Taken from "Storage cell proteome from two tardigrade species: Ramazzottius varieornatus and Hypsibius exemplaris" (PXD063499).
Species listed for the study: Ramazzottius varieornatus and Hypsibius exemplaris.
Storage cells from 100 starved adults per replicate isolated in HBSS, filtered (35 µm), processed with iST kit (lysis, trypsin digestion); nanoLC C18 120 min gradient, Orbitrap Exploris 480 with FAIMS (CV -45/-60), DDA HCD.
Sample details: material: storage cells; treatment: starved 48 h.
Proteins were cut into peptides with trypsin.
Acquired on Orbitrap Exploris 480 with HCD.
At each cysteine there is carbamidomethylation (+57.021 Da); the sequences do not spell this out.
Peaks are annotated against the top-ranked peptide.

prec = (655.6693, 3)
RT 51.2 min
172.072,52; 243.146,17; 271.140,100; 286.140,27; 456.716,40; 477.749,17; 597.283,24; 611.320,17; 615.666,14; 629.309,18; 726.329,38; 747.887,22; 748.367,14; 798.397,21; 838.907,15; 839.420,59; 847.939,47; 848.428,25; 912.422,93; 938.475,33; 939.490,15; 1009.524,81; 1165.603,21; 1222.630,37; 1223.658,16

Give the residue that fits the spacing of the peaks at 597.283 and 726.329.
With a residue mass of 129.043, glutamate (E) matches the gap of 129.046.

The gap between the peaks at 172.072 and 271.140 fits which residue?
The observed gap, 99.068, agrees with the residue mass of valine (V), 99.068.

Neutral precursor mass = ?
Applying (m/z − 1.00728) × 3 yields 1963.986 Da.

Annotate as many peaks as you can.
597.283 = y_6, 726.329 = y_7 +E, 839.420 = y_8 +I, 938.475 = y_9 +V, 1009.524 = y_10 +A, 1165.603 = y_12 +GV, 1222.630 = y_13 +G, 747.887 = y_16++ +SGQ, 798.397 = y_17++ +T, 847.939 = y_18++ +V, 172.072 = b_2 +NG, 271.140 = b_3 +V, 243.146 = a_3

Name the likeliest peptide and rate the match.
- NGVVTSGQGGVAVIEGGNHGR [0.99]

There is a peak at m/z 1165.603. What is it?
Peak m/z 1165.603 -> y_12: the last 12 residues (GVAVIEGGNHGR), charge 1+.

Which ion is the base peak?
Peak m/z 271.140 -> b_3: the first 3 residues (NGV), charge 1+.